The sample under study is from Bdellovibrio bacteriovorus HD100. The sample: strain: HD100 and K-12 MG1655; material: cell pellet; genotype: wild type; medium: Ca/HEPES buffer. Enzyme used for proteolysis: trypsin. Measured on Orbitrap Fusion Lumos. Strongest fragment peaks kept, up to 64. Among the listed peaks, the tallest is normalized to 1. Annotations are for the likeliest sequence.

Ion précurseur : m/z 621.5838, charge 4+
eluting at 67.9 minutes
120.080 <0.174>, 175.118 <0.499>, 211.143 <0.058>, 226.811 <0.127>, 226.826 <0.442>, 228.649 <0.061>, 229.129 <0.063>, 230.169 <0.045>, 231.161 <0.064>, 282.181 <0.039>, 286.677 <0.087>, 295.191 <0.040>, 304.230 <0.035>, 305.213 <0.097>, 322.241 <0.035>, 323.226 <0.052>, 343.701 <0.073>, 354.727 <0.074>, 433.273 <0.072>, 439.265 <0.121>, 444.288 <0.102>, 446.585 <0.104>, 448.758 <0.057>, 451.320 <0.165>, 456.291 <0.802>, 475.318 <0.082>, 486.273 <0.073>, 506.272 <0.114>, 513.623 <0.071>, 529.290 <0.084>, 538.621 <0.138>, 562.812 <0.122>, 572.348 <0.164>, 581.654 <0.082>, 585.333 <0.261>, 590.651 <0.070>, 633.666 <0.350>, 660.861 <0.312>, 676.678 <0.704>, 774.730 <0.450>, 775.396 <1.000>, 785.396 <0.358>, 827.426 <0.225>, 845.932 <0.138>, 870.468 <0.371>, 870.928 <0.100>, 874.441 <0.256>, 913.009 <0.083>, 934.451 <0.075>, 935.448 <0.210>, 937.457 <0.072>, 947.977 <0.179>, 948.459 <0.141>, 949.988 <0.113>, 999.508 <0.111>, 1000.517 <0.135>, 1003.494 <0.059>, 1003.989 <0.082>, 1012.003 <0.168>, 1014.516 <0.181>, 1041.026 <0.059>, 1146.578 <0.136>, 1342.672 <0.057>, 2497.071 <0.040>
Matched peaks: 175.118 y1 +R; 456.291 y4 +PLA; 228.649 y4++; 585.333 y5 +E; 870.468 y8 +GVE; 999.508 y9 +E; 1146.578 y10 +F; 845.932 y15++; 874.441 y16++ +G; 947.977 y17++ +F; 1012.003 y18++ +Q; 231.161 b1++ +(+304.21)-R; 295.191 b2++ +Q; 506.272 b6++; 562.812 b7++ +I; 446.585 b9+++ +GR; 538.621 b11+++ +FE; 590.651 b13+++ +GV; 949.988 b14++ +E; 633.666 b14+++; 1014.516 b15++ +E; 676.678 b15+++; 229.129 y2-NH3; 439.265 y4-NH3; 1342.672 y12-NH3; 1003.494 y18-NH3++; 572.348 b2-NH3; 286.677 b2-NH3++; 660.861 b9-NH3++; 827.426 b12-NH3++; 211.143 PL internal; 282.181 PLA internal; 120.080 imm. F; 305.213 whole tag; 1000.517 y9 isotope; 1003.989 y18-NH3++ isotope
Sequence: (+304.21)-RQFGMSIGRFEGVEEPLAR
Estimated probability: 99%
Mods: a TMTpro tag on the N-terminus
Explained intensity: 61%
Bond coverage: 13 of 18
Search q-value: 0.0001
Species: Bdellovibrio bacteriovorus